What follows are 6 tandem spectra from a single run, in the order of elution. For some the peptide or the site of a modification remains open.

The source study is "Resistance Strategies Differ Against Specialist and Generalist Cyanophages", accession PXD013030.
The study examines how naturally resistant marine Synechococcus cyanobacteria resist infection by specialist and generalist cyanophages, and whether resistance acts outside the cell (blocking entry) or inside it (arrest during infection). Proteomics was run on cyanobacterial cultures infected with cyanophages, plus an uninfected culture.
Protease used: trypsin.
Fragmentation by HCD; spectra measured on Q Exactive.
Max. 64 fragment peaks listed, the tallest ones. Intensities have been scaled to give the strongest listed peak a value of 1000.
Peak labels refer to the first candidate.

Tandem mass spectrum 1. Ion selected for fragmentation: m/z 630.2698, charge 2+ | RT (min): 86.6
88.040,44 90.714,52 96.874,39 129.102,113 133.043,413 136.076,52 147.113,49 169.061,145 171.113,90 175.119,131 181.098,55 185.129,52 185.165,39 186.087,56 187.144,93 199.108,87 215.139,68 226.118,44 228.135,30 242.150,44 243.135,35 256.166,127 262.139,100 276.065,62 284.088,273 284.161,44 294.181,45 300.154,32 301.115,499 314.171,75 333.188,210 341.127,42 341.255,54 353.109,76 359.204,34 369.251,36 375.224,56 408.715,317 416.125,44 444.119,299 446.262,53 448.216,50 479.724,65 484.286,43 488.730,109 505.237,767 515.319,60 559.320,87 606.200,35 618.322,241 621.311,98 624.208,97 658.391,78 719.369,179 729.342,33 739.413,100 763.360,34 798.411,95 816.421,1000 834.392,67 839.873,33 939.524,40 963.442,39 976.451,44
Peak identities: y1 +R (175.119), y3 +SA (333.188), y4 +D (448.216), y5 +G (505.237), y6 +I (618.322), y7 +T (719.369), y8 +P (816.421), y8^2 (408.715), y9 +C(cam) (976.451), y9^2 (488.730), b2 +AN(-nh3) (169.061), b3 +D (284.088), b4 +C(cam) (444.119), y8-H2O (798.411), y9-H2O^2 (479.724), b6-H2O (624.208), a4 (416.125), int IG (171.113), int PT-H2O (181.098), int TI-CO (187.144), int PT (199.108), int TI (215.139), int DC(cam) (276.065), imm. D (88.040), imm. C(cam) (133.043)
What it could be:
1. AN(-nh3)DC(cam)PTIGDSAR [0.70]
2. something else [0.30]

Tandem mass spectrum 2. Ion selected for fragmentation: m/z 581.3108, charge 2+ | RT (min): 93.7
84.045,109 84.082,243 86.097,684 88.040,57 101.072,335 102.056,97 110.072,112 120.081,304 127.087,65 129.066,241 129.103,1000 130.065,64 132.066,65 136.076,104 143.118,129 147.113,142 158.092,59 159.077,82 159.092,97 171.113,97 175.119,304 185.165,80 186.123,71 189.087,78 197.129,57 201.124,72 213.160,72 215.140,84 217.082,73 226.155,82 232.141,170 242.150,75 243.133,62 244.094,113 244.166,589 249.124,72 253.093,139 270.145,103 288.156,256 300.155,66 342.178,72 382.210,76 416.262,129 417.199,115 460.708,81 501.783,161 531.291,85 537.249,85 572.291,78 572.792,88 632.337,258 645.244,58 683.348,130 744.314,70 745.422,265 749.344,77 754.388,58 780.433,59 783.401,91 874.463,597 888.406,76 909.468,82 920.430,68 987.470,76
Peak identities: y1 +R (175.119), y2 +G (232.141), y4 +AL (416.262), y5 +D (531.291), y6 +T (632.337), y7 +I (745.422), y8 +E (874.463), b2 +TK(cm) (288.156), b3 +E (417.199), y1-NH3 (158.092), b2-H2O (270.145), p-NH3^2 (572.792), int ALG (242.150), int DAL (300.155), imm. E-H2O (84.045), imm. L/I (86.097), imm. D (88.040), imm. E (102.056)
What it could be:
1. TK(cm)EITDALGR [0.65]
2. something else [0.35]

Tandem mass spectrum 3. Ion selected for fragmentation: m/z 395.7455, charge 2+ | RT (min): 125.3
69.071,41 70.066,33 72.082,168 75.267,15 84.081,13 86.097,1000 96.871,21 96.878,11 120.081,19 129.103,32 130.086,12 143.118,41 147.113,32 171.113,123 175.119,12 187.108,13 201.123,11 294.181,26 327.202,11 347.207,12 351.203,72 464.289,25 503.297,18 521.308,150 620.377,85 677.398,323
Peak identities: y1 +K (147.113), y2 +F (294.181), y3 +G (351.203), y4 +I (464.289), y5 +G (521.308), y6 +V (620.377), y7 +G (677.398), b2 +IG (171.113), b4 +VG (327.202), y1-H2O (129.103), y1-NH3 (130.086), a2 (143.118), imm. V (72.082), imm. K-NH3 (84.081), imm. L/I (86.097), imm. F (120.081)
What it could be:
1. IGVGIGFK [0.99]
Modifications: none
Formula: C38H63N9O9
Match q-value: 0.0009
Cleavage: one end was not made by the enzyme

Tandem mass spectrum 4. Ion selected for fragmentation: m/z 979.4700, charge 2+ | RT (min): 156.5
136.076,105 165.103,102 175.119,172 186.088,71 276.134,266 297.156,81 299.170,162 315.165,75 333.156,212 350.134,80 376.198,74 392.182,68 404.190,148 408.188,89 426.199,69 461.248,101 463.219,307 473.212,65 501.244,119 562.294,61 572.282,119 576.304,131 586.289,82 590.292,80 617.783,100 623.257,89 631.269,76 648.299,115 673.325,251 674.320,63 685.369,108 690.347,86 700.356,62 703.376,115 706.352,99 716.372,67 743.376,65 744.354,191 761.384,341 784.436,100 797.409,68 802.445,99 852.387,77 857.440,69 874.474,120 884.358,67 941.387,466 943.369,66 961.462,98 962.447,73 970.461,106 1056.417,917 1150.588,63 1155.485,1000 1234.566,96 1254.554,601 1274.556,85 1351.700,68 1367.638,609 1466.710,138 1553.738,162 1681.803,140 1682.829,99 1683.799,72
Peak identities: y1 +R (175.119), y6 (623.257), y9 +GNF (941.387), y10 +N(deam) (1056.417), y11 +V (1155.485), y12 +V (1254.554), y13 +L (1367.638), y14 +V (1466.710), y15 +S (1553.738), y17 +GA (1681.803), b2 +FQ (276.134), b3 +G (333.156), b4 +A (404.190), b6 +SV (590.292), b7 +L (703.376), b8 +V (802.445), b5-H2O (473.212), b6-H2O (572.282), b7-H2O (685.369), b8-H2O (784.436), a4 (376.198), p-NH3^2 (970.461), int QG (186.088), int GASV (315.165)
What it could be:
1. FQGASVLVVN(deam)GNFGC(cam)GSSR via the M+1 peak [0.90]
Modifications: deamidation on N10 and carbamidomethylation on C15
Formula: C83H129N25O28S

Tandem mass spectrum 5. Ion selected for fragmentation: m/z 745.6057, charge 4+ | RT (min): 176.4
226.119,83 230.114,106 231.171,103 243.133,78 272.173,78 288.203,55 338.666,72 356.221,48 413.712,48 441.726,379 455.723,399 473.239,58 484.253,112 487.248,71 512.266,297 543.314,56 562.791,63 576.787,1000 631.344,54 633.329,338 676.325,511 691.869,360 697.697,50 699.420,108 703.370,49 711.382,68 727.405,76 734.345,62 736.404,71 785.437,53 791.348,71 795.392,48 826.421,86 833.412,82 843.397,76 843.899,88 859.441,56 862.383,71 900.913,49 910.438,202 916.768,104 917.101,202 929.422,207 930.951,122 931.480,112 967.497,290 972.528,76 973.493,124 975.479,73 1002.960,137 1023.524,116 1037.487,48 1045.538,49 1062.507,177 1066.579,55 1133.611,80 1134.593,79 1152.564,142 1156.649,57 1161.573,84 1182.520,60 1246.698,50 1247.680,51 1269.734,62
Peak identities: y2 +PR (272.173), y5 +PFC(cam) (676.325), y5^2 (338.666), y6 +D (791.348), y7 +A (862.383), y8 +L (975.479), y9 +S (1062.507), y10 +V (1161.573), y15^2 (843.397), y16^2 +D (900.913), y17^2 +G (929.422), y18^2 +F (1002.960), y24^3 (916.768), b2 +TQ (230.114), b7 (826.421), b7^2 (413.712), b8 +F (973.493), b8^2 (487.248), y15^2 M+1 (843.899), y24^3 M+1 (917.101)
What it could be:
1. TQQRPQSFFGDGC(cam)VAHVSLADPFC(cam)PR via the M+2 peak [0.99]
Modifications: carbamidomethylation on C13 and carbamidomethylation on C24
Formula: C129H193N39O39S2
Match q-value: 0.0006

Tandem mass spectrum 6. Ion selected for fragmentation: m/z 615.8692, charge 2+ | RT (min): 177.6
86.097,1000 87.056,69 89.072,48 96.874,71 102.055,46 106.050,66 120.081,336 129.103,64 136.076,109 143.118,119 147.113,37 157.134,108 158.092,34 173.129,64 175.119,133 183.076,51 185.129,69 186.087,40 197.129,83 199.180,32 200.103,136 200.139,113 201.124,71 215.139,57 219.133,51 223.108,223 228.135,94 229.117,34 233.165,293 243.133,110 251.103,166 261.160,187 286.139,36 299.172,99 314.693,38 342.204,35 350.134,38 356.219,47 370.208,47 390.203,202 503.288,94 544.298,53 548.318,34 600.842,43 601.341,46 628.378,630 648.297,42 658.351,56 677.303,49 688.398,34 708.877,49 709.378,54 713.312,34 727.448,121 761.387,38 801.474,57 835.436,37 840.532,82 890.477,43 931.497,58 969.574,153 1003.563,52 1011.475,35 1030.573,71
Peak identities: y1 +R (175.119), y6 (628.378), y6^2 (314.693), y7 +V (727.448), y8 +L (840.532), y9 +E (969.574), b2 +FL (261.160), b3 +E (390.203), b4 +L (503.288), y1-NH3 (158.092), a2 (233.165), int VP (197.129), int LE-CO (215.139), int LE (243.133), int ELV (342.204), int LEL (356.219), imm. L/I (86.097), imm. E (102.055), imm. F (120.081)
What it could be:
1. FLELVPVVASR via the M+1 peak [0.99]
Modifications: none
Formula: C58H96N14O15
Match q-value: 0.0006